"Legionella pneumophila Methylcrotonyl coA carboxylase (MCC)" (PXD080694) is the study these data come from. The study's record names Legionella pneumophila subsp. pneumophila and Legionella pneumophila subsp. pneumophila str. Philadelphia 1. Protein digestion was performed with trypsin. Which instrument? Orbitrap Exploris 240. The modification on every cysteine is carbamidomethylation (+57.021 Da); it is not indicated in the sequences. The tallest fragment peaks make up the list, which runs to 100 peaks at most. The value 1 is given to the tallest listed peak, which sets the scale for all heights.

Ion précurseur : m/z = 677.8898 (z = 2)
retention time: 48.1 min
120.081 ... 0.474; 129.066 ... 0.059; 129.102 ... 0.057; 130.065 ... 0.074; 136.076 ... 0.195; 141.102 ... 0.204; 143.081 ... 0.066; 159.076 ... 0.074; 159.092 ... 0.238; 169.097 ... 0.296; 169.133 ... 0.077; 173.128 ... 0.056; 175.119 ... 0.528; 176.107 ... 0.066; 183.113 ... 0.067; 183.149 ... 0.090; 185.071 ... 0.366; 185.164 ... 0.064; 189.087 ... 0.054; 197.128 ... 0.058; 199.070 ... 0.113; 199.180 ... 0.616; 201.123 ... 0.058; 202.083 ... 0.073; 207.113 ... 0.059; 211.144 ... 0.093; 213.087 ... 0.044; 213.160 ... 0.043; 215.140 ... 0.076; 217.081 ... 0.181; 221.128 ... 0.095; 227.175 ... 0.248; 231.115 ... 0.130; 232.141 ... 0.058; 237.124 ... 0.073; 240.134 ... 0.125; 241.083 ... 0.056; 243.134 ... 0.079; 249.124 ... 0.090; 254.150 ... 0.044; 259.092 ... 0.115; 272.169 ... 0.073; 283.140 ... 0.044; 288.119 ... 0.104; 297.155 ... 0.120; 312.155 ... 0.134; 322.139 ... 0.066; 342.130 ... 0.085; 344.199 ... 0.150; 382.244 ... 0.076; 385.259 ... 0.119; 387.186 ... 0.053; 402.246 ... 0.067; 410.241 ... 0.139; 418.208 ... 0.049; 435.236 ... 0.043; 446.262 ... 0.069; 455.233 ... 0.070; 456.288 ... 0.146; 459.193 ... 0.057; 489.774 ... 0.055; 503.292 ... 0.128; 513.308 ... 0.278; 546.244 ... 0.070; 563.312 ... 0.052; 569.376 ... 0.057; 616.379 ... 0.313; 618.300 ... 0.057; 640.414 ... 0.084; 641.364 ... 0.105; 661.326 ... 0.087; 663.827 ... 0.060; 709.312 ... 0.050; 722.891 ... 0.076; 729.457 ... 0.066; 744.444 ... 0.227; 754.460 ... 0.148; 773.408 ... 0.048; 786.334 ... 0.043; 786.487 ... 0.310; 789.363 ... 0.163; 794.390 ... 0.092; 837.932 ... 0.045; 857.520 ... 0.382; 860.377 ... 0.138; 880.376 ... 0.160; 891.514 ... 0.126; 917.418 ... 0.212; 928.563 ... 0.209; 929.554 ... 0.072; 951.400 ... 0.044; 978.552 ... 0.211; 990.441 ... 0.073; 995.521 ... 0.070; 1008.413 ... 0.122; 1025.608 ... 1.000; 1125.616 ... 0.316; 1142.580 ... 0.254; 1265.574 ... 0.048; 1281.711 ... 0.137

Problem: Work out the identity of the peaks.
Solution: y1 +R 175.12, y2 +G 232.14, y4 +GI 402.25, y5 +T 503.29, y6 +I 616.38, y7 +I 729.46, y8 +G 786.49, y9 +A 857.52, y10 +A 928.56, y11 +P 1025.61, y11++ 513.31, b2 +DT 217.08, b2-H2O 199.07, b3-H2O 312.16, a2 189.09, internal-PAA 240.13, internal-PAAG 297.16, internal-PAAGI 410.24

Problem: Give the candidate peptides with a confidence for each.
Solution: DTIPAAGIITGIGR
Certainty: 99%

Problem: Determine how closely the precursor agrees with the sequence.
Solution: Theoretical m/z 677.8881; mass error +2.5 ppm.

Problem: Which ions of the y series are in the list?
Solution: y1, y2, y4, y5, y6, y7, y8, y9, y10 and y11.